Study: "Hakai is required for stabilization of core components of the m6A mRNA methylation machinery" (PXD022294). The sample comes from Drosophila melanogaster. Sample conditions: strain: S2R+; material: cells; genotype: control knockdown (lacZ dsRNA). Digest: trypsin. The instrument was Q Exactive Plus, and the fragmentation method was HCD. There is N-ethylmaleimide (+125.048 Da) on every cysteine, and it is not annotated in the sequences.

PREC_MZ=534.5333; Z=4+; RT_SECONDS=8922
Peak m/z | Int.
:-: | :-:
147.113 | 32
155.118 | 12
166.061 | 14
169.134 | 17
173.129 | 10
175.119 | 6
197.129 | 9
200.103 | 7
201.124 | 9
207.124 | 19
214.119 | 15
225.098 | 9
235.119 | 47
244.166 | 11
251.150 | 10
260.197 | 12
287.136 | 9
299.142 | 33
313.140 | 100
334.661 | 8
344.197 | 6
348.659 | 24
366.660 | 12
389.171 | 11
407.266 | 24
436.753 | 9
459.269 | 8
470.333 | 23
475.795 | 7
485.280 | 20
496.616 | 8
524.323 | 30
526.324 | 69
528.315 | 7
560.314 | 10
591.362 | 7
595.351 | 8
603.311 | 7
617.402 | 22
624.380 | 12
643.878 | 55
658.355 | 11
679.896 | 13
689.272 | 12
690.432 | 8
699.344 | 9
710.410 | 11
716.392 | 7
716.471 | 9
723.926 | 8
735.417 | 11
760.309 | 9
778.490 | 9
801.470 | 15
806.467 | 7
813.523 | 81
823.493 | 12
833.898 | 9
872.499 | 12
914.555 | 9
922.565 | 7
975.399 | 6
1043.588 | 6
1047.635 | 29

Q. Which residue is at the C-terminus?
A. That is lysine (K).

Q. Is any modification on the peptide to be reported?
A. Yes. Reportable: oxidation on M6.

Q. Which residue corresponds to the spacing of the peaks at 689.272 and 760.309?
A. Measured gap 71.037 versus residue mass 71.037: a match to alanine (A).

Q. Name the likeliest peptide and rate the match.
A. YSHGPM(+15.99)AQSIPHPVFPLLK (0.99)

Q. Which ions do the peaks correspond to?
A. y7 at 813.523; y1 at 147.113; y9^2 at 524.323; y9 at 1047.635; y7^2 at 407.266; y4 at 470.333; y5 at 617.402; y12-17^2 at 679.896; y11^2 at 624.380; y2 at 260.197; b6 at 689.272; int. AQS at 287.136; b7 at 760.309; y6 at 716.471; y13^2 at 723.926; y8^2 at 475.795; int. PVF at 344.197; b9 at 975.399

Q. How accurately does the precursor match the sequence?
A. Theoretical m/z = 534.5331, thus error = +0.3 ppm.

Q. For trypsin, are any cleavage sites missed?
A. No missed cleavages.

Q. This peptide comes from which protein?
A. Transcription initiation factor TFIID subunit 1 (Taf1, P51123), residues 668 to 686 (shared; other genes: 1).

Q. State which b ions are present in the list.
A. b6, b7 and b9.